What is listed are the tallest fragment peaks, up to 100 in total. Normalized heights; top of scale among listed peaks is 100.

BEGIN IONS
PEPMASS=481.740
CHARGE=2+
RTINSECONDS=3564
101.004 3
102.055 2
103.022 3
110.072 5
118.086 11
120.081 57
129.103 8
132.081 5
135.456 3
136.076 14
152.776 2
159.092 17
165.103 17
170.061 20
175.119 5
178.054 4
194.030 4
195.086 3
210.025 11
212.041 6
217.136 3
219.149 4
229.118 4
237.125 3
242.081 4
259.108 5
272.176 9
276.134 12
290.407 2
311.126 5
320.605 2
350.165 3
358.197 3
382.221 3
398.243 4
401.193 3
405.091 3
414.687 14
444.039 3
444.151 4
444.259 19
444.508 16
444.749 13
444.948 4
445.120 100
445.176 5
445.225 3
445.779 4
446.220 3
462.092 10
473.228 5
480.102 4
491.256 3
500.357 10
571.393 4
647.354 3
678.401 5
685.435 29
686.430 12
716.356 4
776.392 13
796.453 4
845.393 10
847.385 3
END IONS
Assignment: WERPFEV
Chance of being right: 85%
Alternatives: none
Elemental formula: C46H63N11O12; Theoretical neutral mass: 961.4658 Da; Bonds covered: 5 of 6; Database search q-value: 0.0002; From protein: Alpha-1-antitrypsin (SERPINA1, P01009); Organism: Homo sapiens; Cleavage: one end was not made by the enzyme; Order taken from the database: P4-F5
Peak assignments:
  120.081 imm. F
  159.092 imm. W
  414.687 b_6-17^2+
  776.392 y_6
  118.086 y_1
  845.393 b_6
  473.228 p-17^2+
  229.118 y_2-18
  716.356 b_5
  647.354 y_5
  491.256 y_4
  350.165 b_5-17^2+
  102.055 imm. E

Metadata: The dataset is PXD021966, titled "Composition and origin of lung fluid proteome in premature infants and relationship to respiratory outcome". The biological material was derived from Homo sapiens. Conditions of this sample: material: tracheal aspirate; clinical group: intubated premature infant with lung injury. The enzyme used for digestion was trypsin. Spectra were acquired by HCD fragmentation; the instrument was Q Exactive.